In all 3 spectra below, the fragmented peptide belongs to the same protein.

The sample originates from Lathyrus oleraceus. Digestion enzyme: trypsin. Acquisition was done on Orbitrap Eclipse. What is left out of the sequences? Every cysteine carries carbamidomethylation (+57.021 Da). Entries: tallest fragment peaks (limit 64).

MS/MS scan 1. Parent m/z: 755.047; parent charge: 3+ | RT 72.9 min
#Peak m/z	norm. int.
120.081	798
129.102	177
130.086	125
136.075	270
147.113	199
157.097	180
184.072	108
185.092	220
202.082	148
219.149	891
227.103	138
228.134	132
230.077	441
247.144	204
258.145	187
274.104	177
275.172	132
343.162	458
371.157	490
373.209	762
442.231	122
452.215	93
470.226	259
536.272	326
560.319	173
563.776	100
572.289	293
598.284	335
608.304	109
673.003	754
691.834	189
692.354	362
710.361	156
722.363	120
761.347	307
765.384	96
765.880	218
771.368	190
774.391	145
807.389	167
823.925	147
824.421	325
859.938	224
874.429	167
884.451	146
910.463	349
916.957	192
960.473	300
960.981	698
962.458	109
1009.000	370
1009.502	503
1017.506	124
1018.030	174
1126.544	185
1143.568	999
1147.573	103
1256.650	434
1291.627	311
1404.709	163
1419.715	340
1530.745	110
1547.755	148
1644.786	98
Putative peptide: NDLTTAGSVLGSGKDATDWVQK - confident, 99%
Peak labels: y1-H2O 129.102 | y1-NH3 130.086 | y1 147.113 | a2 202.082 | b2 230.077 | y2-NH3 258.145 | y2 275.172 | b3 343.162 | y4 560.319 | b6-H2O 598.284 | y16++ 824.421 | y17++ 859.938 | y18++ 910.463 | y19++ 960.981 | y8 962.458 | y10 1147.573 | y12 1291.627 | y13 1404.709

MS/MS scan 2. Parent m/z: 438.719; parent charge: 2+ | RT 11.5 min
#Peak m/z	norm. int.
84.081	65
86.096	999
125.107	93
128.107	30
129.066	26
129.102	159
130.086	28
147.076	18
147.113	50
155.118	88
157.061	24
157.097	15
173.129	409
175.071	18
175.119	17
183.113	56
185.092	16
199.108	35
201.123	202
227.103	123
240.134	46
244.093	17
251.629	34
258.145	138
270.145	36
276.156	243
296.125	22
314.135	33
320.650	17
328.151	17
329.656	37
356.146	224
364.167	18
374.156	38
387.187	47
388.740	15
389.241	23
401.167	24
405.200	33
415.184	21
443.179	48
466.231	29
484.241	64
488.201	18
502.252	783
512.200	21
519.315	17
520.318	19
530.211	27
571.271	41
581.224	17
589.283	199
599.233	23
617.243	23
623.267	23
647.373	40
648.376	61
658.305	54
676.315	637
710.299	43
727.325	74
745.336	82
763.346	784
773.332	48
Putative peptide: LSSSPEEK - confident, 99%
Peak labels: immonium K-NH3 84.081 | immonium L/I 86.096 | y1-H2O 129.102 | y1-NH3 130.086 | int. SS-CO 147.076 | y1 147.113 | int. SS-H2O 157.061 | int. SP-CO 157.097 | a2 173.129 | int. SS 175.071 | b2-H2O 183.113 | int. SP 185.092 | int. PE-CO 199.108 | b2 201.123 | int. PE 227.103 | y4++ 251.629 | y2-H2O 258.145 | b3-H2O 270.145 | y2 276.156 | int. SPE-H2O 296.125 | int. SPE 314.135 | y6-H2O++ 329.656 | int. PEE 356.146 | y3-H2O 387.187 | int. SSPE 401.167 | y3 405.200 | int. SPEE 443.179 | y4-H2O 484.241 | y4 502.252 | y5-H2O 571.271 | y5 589.283 | y6-H2O 658.305 | y6 676.315 | y7-H2O 745.336 | y7 763.346

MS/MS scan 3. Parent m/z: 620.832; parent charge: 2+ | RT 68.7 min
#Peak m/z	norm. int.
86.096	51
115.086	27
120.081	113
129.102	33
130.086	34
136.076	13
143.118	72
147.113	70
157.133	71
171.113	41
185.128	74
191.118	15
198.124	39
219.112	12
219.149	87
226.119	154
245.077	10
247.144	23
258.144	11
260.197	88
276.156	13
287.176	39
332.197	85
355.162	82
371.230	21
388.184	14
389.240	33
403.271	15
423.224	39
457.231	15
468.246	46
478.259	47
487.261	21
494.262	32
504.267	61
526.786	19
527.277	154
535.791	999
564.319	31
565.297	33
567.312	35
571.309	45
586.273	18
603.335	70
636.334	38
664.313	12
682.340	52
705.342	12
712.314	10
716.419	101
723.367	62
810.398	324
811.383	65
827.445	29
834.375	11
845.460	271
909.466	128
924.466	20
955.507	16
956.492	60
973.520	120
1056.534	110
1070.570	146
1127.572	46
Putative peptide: IAFVSSAAAFEK - confident, 99%
Peak labels: immonium L/I 86.096 | immonium F 120.081 | y1-H2O 129.102 | y1-NH3 130.086 | y1 147.113 | a2 157.133 | b2 185.128 | y2-H2O 258.144 | y2 276.156 | b3 332.197 | y3 423.224 | y4 494.262 | y5 565.297 | y6 636.334 | y7 723.367 | y8 810.398 | y9 909.466 | y10 1056.534 | y11 1127.572

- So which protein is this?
  Maintenance of Photosystem II under High light 2 C-terminal domain-containing protein (KIW84_041312, A0A9D4X9L1, Pisum sativum).

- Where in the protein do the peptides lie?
  NDLTTAGSVLGSGKDATDWVQK (127-148), LSSSPEEK (156-163), IAFVSSAAAFEK (190-201).

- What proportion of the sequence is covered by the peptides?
  Covered: 42 of 215 residues = 20%.